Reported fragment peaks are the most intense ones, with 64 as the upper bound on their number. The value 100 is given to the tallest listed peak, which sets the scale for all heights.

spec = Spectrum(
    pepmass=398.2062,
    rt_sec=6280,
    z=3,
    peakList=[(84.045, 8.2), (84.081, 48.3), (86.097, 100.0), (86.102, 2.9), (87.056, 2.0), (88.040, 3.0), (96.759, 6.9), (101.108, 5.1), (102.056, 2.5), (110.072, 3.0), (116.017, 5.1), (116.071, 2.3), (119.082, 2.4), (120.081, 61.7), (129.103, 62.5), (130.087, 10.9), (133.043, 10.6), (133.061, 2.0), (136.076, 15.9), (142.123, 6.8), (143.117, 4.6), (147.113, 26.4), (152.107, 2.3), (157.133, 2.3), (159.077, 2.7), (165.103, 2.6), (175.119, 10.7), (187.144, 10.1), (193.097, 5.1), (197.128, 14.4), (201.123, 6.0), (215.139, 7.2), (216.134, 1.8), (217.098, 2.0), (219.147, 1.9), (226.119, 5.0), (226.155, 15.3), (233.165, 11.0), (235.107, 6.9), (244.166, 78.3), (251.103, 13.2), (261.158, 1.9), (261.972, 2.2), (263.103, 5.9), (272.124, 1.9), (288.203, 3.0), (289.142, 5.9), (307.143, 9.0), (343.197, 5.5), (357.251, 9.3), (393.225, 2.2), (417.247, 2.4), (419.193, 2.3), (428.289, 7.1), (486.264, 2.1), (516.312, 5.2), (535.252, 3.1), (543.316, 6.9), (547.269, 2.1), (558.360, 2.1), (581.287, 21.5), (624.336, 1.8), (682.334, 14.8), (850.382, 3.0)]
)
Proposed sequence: VKDFC[Carbamidomethyl]DALPK (secure)
Chemical formula: C53H85N13O16S | Calculated monoisotopic mass: 1191.5958 Da | Precursor mass error: +0.8 ppm | Bonds covered: 7 of 9 | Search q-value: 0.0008 | Source protein: Phosphatase PP2A regulatory subunit A/Splicing factor 3B subunit 1-like HEAT repeat domain-containing protein (TRIADDRAFT_35913, B3RW79)
Peak identities:
imm. K-NH3	84.08
imm. L/I	86.10
imm. D	88.04
imm. K	101.11
imm. F	120.08
y1-H2O	129.10
y1-NH3	130.09
imm. C(cam)	133.04
y1	147.11
y2-H2O	226.16
internal DF-CO	235.11
y2	244.17
internal DF	263.10
b3	343.20
y3	357.25
y4	428.29
y5	543.32
y9++	547.27

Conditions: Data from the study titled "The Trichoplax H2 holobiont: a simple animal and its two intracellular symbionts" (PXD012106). The sample was taken from Trichoplax sp. H2. The protease here was trypsin. Setup: Q Exactive, HCD.